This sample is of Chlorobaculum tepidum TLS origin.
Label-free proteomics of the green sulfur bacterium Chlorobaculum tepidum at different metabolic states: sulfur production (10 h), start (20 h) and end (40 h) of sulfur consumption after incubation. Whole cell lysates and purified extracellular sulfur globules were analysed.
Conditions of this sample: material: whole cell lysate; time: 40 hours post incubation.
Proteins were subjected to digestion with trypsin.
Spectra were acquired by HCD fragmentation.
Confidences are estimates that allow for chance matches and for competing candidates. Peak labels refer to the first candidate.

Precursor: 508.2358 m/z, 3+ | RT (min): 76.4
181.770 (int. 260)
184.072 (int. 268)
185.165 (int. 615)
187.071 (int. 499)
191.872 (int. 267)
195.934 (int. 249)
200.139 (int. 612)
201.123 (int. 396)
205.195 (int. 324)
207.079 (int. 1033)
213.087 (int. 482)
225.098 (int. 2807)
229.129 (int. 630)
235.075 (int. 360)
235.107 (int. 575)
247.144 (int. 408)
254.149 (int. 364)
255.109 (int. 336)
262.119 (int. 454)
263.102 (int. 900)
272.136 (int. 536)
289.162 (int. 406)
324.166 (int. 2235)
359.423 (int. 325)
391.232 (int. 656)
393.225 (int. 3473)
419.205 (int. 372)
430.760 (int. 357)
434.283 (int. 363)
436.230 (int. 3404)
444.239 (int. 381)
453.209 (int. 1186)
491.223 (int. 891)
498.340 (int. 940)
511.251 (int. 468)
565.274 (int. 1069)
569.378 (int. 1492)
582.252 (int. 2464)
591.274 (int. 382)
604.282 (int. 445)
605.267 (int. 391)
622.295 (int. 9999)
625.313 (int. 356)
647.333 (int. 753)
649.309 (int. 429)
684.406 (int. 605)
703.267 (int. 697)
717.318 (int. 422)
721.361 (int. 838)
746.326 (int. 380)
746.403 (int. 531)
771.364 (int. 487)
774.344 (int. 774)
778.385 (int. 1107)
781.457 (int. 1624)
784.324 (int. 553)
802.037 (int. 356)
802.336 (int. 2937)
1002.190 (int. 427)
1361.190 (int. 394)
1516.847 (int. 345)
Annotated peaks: 289.162 y2+ +NR; 436.230 y3+ +F; 565.274 y4+ +E; 622.295 y5+ +G; 721.361 y6+ +V; 778.385 y7+ +G; 225.098 b2+ +SH; 324.166 b3+ +V; 453.209 b4+ +E; 582.252 b5+ +E; 802.336 b7+ +YG; 272.136 y2-NH3+; 419.205 y3-NH3+; 604.282 y5-H2O+; 605.267 y5-NH3+; 784.324 b7-H2O+; 774.344 a7+; 187.071 int(GE); 262.119 int(FN)
Plausible peptides:
#1 SHVEEYGVGEFNR 99%
Calculated monoisotopic mass: 1521.6848 Da
Error: +0.5 ppm
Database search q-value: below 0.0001
Source protein: Isoleucine--tRNA ligase (ileS, Q8KFL5)
Protein's organism: Chlorobaculum tepidum
Observed mass: 1521.686 Da
Likely interfering peptide: M[+15.9949]SPDAPIIR/2 at m/z 508.27, with 235.075 b2+; 498.340 y4+; 569.378 y5+; 684.406 y6+; 781.457 y7+